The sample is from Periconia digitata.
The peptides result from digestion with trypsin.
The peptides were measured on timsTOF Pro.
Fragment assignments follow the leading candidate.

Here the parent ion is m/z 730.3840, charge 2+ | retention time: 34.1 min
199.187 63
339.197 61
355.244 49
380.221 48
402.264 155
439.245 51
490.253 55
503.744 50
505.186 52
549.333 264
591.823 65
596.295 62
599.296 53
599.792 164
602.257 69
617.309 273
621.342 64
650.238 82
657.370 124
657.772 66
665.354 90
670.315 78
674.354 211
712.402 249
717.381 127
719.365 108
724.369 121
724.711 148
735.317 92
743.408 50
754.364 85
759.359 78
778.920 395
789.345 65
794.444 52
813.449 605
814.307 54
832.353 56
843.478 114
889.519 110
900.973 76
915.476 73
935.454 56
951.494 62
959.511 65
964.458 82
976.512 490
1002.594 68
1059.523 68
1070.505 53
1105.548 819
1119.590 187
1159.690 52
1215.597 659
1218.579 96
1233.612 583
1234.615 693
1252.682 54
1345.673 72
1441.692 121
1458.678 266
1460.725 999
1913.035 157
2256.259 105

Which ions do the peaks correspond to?
y5 549.333; y6 +Y 712.402; y7 +T 813.449; y8 +Y 976.512; y9 +E 1105.548; y10 +Q 1233.612; y10²⁺ 617.309; y10-H2O 1215.597; y10+i 1234.615

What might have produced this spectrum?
{"LIQEYTYFLAAK": "very high, 99%"}

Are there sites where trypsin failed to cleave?
Zero.

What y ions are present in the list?
y5, y6, y7, y8, y9 and y10.